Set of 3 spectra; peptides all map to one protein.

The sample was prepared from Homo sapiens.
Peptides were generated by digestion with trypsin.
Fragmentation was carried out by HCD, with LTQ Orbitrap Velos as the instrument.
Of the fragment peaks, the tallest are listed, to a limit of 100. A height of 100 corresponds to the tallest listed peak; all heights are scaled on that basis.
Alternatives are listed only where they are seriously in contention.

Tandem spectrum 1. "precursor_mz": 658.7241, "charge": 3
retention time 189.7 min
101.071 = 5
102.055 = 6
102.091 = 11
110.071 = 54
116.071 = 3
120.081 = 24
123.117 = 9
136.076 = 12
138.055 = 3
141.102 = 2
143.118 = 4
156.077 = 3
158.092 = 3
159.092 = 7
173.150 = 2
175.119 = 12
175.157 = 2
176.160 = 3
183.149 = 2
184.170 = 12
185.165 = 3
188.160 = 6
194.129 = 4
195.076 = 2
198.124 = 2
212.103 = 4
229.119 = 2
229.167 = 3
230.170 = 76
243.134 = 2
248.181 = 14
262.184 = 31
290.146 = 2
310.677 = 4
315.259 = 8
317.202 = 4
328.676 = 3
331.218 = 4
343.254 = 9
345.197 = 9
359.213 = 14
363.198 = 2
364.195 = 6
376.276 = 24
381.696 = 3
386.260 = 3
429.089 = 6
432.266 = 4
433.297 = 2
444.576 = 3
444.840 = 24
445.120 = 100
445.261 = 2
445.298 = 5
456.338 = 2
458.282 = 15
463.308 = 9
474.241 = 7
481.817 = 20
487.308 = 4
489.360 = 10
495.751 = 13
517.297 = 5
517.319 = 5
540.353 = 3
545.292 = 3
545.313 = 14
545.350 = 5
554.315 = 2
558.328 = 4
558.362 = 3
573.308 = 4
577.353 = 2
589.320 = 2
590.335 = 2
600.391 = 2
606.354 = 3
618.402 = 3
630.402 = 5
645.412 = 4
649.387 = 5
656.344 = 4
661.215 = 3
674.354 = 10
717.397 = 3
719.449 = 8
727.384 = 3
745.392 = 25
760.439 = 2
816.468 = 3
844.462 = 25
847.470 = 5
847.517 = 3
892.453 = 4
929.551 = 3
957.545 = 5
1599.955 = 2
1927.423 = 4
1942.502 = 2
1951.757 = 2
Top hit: (+229.16)-DEVTAVLAVQTELK(+229.16)
Chance of being right: 99%
Other possibilities: none
Labelled peaks: 230.170 = cleaved tag, 745.392 = b5, 844.462 = b6, 376.276 = y1, 545.313 = a3, 489.360 = y2, 674.354 = b4, 345.197 = b1, 719.449 = y4, 474.241 = b2, 102.055 = imm E, 957.545 = b7, 101.071 = imm Q, 656.344 = b4-H2O, 317.202 = a1, 573.308 = b3, 816.468 = a6, 717.397 = a5, 618.402 = y3, 727.384 = b5-H2O, 929.551 = y6-NH3, 600.391 = y3-H2O

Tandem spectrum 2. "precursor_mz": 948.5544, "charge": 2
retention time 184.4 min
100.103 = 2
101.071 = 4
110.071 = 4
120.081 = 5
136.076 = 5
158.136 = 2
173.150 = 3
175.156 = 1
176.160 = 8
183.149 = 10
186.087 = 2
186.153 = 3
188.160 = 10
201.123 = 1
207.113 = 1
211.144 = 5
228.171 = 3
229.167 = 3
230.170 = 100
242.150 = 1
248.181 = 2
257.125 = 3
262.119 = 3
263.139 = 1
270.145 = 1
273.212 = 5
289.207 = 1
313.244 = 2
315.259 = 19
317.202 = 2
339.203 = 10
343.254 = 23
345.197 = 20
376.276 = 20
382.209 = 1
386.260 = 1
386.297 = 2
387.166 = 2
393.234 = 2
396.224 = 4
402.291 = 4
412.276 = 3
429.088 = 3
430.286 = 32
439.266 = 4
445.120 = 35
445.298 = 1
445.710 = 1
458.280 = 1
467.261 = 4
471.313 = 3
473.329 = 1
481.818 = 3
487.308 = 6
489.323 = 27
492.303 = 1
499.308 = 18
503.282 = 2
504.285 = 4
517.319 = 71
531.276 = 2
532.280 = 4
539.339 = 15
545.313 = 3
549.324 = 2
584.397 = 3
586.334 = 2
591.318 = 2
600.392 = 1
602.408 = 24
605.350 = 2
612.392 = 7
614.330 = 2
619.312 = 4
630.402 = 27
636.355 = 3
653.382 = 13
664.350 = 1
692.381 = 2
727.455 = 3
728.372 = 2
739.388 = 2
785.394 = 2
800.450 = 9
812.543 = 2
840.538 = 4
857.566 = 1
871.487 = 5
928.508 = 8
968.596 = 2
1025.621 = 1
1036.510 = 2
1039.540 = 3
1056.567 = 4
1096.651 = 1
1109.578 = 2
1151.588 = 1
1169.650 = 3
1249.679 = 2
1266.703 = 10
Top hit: (+229.16)-ISSIPLQGAFNYK(+229.16)
Chance of being right: 99%
Other possibilities: none
Labelled peaks: 230.170 = cleaved tag, 517.319 = b3, 430.286 = b2, 630.402 = b4, 489.323 = a3, 602.408 = a4, 343.254 = b1, 376.276 = y1, 315.259 = a1, 499.308 = b3-H2O, 539.339 = y2, 653.382 = y3, 339.203 = internal PLQ, 183.149 = internal IP-CO, 1266.703 = y9, 800.450 = y4, 928.508 = y6, 612.392 = b4-H2O, 211.144 = internal IP, 120.081 = imm F, 136.076 = imm Y, 871.487 = y5, 840.538 = b6, 396.224 = internal PLQG, 467.261 = internal PLQGA, 402.291 = a2, 1056.567 = y7, 101.071 = imm Q, 1039.540 = y7-NH3, 257.125 = internal QGA, 636.355 = y3-NH3, 412.276 = b2-H2O, 262.119 = internal FN, 1169.650 = y8, 727.455 = b5, 186.087 = internal QG, 614.330 = internal PLQGAF, 968.596 = b7, 1249.679 = y9-NH3, 812.543 = a6, 1096.651 = b9, 1025.621 = b8, 201.123 = internal SI, 242.150 = internal LQ

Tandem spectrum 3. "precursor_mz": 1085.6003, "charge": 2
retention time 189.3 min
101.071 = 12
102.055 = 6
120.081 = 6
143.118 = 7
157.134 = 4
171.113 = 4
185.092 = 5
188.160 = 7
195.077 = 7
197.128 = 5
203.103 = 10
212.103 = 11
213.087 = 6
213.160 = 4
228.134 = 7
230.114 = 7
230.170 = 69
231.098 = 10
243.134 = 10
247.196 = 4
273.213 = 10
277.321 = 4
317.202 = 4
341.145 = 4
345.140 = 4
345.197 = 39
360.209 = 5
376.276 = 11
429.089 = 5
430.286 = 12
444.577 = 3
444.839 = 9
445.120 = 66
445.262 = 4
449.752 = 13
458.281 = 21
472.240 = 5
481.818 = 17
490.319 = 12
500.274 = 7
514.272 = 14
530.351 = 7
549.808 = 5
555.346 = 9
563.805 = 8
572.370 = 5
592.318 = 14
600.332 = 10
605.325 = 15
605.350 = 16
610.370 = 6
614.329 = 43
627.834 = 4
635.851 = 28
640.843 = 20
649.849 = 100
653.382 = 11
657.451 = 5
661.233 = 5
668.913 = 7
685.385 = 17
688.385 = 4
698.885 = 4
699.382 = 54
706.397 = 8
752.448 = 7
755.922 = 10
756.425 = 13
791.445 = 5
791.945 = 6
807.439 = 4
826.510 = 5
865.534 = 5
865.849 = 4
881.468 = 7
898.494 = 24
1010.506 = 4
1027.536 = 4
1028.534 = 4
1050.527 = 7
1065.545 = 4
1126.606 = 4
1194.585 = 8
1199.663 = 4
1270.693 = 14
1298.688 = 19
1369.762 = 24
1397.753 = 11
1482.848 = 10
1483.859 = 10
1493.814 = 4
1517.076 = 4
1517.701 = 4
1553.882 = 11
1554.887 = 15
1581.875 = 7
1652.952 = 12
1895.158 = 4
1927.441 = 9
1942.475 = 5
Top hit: (+229.16)-SVRPNDEVTAVLAVQTEL
Chance of being right: 99%
Other possibilities: none
Labelled peaks: 649.849 = b10++, 230.170 = cleaved tag, 699.382 = b11++, 614.329 = b9++, 1369.762 = a11, 898.494 = b6, 640.843 = b10-H2O++, 1298.688 = b10, 605.325 = b9-H2O++, 1554.887 = a13 isotope, 1270.693 = a10, 756.425 = b12++ isotope, 101.071 = imm Q, 1553.882 = a13, 1397.753 = b11, 243.134 = y2-H2O, 755.922 = b12++, 555.346 = b3-NH3, 881.468 = b6-NH3, 1581.875 = b13, 102.055 = imm E, 791.945 = b13++ isotope, 572.370 = b3, 472.240 = y4-H2O, 791.445 = b13++, 1493.814 = b12-NH3, 317.202 = b1, 1010.506 = b7-NH3, 1126.606 = b8, 1028.534 = b7 isotope, 1027.536 = b7

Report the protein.
Prolactin-inducible protein (PIP, P12273).

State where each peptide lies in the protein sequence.
SVRPNDEVTAVLAVQTEL (45-62), DEVTAVLAVQTELK (50-63), ISSIPLQGAFNYK (73-85).

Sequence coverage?
Of 146 residues, they cover 32 (22%).